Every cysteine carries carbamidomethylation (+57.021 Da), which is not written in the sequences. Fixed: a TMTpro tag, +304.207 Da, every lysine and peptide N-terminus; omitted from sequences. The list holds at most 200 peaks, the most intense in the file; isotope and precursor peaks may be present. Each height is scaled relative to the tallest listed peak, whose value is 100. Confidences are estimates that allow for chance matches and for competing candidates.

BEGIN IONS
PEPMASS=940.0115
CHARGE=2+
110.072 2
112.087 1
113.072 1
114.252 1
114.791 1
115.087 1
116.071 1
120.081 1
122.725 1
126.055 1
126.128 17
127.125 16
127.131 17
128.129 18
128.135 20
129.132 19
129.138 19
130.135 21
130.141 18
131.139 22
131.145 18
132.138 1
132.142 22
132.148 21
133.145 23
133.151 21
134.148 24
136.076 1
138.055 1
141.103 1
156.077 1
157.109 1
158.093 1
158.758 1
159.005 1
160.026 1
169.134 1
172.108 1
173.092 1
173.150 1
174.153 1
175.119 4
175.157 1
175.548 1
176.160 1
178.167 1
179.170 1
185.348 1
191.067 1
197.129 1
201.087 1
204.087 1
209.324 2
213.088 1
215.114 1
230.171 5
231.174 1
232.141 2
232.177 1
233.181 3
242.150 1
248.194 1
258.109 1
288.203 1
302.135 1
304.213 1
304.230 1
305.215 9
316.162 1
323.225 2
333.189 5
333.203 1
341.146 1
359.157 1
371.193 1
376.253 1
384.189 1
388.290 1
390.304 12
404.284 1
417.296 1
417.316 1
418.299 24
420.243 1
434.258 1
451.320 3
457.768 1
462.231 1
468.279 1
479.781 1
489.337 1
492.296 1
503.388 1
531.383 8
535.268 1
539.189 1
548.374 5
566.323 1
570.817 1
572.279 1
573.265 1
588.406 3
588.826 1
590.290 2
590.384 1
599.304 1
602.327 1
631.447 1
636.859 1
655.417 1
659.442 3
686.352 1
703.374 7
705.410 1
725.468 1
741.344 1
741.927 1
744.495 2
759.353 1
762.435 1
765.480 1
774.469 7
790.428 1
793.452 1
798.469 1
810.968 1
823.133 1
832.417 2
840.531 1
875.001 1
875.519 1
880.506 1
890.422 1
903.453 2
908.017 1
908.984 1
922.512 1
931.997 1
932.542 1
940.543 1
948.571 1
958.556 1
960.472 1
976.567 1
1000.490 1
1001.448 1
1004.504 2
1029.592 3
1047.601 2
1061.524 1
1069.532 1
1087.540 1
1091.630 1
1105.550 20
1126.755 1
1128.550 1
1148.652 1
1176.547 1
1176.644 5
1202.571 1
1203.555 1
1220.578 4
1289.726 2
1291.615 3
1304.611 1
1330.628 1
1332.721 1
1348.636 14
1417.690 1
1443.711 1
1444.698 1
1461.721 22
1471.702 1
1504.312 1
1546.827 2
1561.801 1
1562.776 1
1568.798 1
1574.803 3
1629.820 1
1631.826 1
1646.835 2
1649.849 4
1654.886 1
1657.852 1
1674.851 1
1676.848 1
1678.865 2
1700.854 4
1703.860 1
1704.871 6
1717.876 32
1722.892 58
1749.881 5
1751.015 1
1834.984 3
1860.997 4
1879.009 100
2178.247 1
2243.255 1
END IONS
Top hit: ILGADTTAELQETGR
Chance of being right: 99%
Formula: C73[13C]7H136N20[15N]2O29 | Precursor mass error: +3.5 ppm | Matched intensity: 75% | Cleavages seen: 14 of 14 | Precursor neutral mass: 1878.008 Da
Peak labels: y(1) +R = 175.119; y(2) +G = 232.141; y(3) +T = 333.189; y(4) +E = 462.231; y(5) +Q = 590.290; y(6) +L = 703.374; y(7) +E = 832.417; y(8) +A = 903.453; y(9) +T = 1004.504; y(10) +T = 1105.550; y(11) +D = 1220.578; y(12) +A = 1291.615; y(13) +G = 1348.636; y(14) +L = 1461.721; b(1) +I = 418.299; b(2) +L = 531.383; b(3) +G = 588.406; b(4) +A = 659.442; b(5) +D = 774.469; b(6) +T = 875.519; b(7) +T = 976.567; b(8) +A = 1047.601; b(9) +E = 1176.644; b(10) +L = 1289.726; b(12) +QE = 1546.827; y(1)-H2O = 157.109; y(1)-NH3 = 158.093; y(2)-NH3 = 215.114; y(3)-NH3 = 316.162; y(5)-H2O = 572.279; y(5)-NH3 = 573.265; y(6)-NH3 = 686.352; y(10)-H2O = 1087.540; y(11)-H2O = 1202.571; y(11)-NH3 = 1203.555; y(13)-H2O = 1330.628; y(14)-H2O = 1443.711; y(14)-NH3 = 1444.698; b(7)-H2O = 958.556; b(8)-H2O = 1029.592; a(1) = 390.304; a(2) = 503.388; a(4) = 631.447; a(7) = 948.571; a(9) = 1148.652; prec = 1879.009; internal LGA = 242.150; internal TAE = 302.135; internal QET-H2O = 341.146; internal QET = 359.157; internal ELQ = 371.193; imm. R-NH3 = 112.087; whole tag = 305.215; reporter ion = 126.128; reporter ion = 127.125; reporter ion = 127.131; reporter ion = 128.129; reporter ion = 128.135; reporter ion = 129.132; reporter ion = 129.138; reporter ion = 130.135; reporter ion = 130.141; reporter ion = 131.139; reporter ion = 131.145; reporter ion = 132.138; reporter ion = 132.142; reporter ion = 132.148; reporter ion = 133.145; reporter ion = 133.151; reporter ion = 134.148

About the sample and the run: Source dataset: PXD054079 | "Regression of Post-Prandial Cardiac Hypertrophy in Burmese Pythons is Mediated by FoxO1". Sample organism: Python bivittatus. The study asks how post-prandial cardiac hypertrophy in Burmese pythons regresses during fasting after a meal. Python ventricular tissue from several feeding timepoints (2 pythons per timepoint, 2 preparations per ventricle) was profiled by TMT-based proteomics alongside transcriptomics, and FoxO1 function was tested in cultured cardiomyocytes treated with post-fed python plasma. Experimental condition: material: heart ventricle tissue; mixed: pooled feeding timepoints (TMT multiplex). Digest: trypsin. For these measurements the instrument was Q Exactive HF-X. Fragments with a clear isotope pattern were recalculated as singly charged ions.